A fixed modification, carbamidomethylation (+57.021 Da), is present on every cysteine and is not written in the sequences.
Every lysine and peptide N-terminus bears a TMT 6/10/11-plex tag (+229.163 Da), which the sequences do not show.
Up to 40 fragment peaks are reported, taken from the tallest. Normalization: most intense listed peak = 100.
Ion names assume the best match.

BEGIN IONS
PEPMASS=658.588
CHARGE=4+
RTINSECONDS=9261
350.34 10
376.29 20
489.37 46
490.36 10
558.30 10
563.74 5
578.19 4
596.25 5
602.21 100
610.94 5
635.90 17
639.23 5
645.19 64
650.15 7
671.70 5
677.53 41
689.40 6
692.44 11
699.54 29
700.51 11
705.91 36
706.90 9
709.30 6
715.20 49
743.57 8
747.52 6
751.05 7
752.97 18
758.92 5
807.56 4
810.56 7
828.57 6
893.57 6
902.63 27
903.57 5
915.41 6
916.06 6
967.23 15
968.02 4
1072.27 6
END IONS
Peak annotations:
y1 +K: 376.29
y2 +L: 489.37
y4 +PI: 699.54
y4(2+): 350.34
y5 +E: 828.57
y10(2+): 751.05
y11(2+) +L: 807.56
y13(2+) +SE: 915.41
b3 +NVD: 558.30
b4 +M: 689.40
b13(2+): 902.63
b14(2+) +E: 967.23
y5-H2O: 810.56
y9-H2O(2+): 692.44
b13-H2O(2+): 893.57
y2 M+1: 490.36
y4 M+1: 700.51
Candidate peptides:
* NVDMLSELVQEYDEPILK, carrying a calcium ion in place of two protons (+37.947 Da) at an undetermined site, probability 90%
Species: Homo sapiens | Neutral mass: 2630.323 Da

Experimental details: The sample comes from Homo sapiens. The sample: fraction: 2. Enzymatic digestion was performed using trypsin. The peptide ions were fragmented by CID; the mass spectrometer was Orbitrap Fusion Lumos. Fragment masses are of low resolution, good to about 0.5 m/z.